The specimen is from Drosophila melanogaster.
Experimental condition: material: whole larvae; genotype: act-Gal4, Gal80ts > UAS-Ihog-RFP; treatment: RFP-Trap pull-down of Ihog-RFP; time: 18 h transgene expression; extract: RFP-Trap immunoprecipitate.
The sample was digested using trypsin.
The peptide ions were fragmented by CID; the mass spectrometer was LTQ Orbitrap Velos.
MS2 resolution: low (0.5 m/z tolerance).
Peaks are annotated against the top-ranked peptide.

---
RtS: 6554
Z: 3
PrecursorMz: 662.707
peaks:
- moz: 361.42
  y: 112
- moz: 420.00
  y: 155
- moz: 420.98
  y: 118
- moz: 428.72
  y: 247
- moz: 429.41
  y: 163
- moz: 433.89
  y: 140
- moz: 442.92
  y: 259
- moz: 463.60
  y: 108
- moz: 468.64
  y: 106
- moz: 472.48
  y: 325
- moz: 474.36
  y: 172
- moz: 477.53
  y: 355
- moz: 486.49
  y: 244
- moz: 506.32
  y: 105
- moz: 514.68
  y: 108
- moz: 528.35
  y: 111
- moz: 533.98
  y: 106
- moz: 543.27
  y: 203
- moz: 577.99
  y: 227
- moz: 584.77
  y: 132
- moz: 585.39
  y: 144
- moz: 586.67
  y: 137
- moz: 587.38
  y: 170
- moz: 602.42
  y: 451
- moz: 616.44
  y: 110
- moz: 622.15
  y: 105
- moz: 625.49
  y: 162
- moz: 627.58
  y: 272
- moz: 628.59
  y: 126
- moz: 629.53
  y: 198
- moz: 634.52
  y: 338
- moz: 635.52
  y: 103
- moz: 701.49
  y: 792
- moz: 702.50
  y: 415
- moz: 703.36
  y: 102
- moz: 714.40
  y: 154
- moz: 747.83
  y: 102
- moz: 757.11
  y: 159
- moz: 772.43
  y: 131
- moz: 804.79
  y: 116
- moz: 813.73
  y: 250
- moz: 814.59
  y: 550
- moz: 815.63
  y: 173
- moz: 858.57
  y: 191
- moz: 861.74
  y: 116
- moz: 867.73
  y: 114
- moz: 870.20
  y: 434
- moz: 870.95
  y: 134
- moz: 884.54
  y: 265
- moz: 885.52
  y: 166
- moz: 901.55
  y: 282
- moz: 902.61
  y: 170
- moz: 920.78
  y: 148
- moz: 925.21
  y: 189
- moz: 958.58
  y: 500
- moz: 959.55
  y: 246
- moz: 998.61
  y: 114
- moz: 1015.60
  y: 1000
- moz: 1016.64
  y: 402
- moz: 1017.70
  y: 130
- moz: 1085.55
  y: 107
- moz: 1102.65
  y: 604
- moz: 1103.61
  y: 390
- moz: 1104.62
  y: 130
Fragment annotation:
474.36  y4
602.42  y5
701.49  y6
814.59  y7
901.55  y8
958.58  y9
1015.60  y10
1102.65  y11
867.73  y17^2
925.21  y18^2
528.35  b4
714.40  b6
442.92  b8^2
486.49  b9^2
514.68  b10^2
1085.55  b11
757.11  b15^2
813.73  b16^2
870.20  b17^2
920.78  b18^2
585.39  y5-NH3
998.61  y10-NH3
634.52  b13-H2O^2
884.54  b8 or y8-NH3
702.50  y6 iso1
815.63  y7 iso1
902.61  y8 iso1
959.55  y9 iso1
1016.64  y10 iso1
1103.61  y11 iso1
Candidate peptides:
1. HDKFSVGLSGGSLVQLLTK, very strong
Mods: none; Calculated monoisotopic mass: 1985.0946 Da; Species: Drosophila melanogaster